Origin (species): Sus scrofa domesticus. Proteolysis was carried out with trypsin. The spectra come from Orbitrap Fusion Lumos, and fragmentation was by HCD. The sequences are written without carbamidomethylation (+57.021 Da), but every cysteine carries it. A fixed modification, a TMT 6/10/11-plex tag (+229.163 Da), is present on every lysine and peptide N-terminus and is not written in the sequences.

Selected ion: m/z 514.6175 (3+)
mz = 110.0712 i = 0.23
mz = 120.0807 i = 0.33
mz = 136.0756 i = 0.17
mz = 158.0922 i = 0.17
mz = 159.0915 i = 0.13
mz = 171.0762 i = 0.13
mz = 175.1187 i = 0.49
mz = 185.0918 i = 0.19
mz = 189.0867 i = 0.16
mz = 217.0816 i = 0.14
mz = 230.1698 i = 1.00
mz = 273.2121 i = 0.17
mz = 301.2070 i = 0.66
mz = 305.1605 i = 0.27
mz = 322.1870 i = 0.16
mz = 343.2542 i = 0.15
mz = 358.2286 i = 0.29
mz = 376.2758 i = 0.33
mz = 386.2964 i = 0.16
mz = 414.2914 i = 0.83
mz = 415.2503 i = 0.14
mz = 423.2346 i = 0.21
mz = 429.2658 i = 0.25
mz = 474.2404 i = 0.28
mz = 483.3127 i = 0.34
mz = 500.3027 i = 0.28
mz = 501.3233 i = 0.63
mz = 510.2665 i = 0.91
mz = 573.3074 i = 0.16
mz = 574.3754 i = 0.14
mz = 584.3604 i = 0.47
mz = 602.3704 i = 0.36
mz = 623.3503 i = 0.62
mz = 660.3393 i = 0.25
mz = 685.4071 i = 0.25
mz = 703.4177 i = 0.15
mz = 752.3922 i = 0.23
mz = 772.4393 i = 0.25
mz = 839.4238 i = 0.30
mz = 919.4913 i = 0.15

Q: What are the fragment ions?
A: 120.08 -> immonium F, 158.09 -> y1-NH3, 171.08 -> ST-H2O internal, 175.12 -> y1, 189.09 -> ST internal, 217.08 -> SE internal, 230.17 -> intact tag, 273.21 -> a1, 301.21 -> b1, 305.16 -> y2-NH3, 322.19 -> y2, 386.30 -> a2, 414.29 -> b2, 423.23 -> y3, 483.31 -> b3-H2O, 501.32 -> b3, 510.27 -> y4, 574.38 -> a4, 584.36 -> b4-H2O, 602.37 -> b4, 623.35 -> y5, 685.41 -> b5-H2O, 703.42 -> b5, 752.39 -> y6, 772.44 -> b6-H2O, 839.42 -> y7, 919.49 -> b7

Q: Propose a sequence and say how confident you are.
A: ALSTTSELSTFR
How sure: 99%

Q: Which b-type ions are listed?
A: b1, b2, b3, b4, b5 and b7.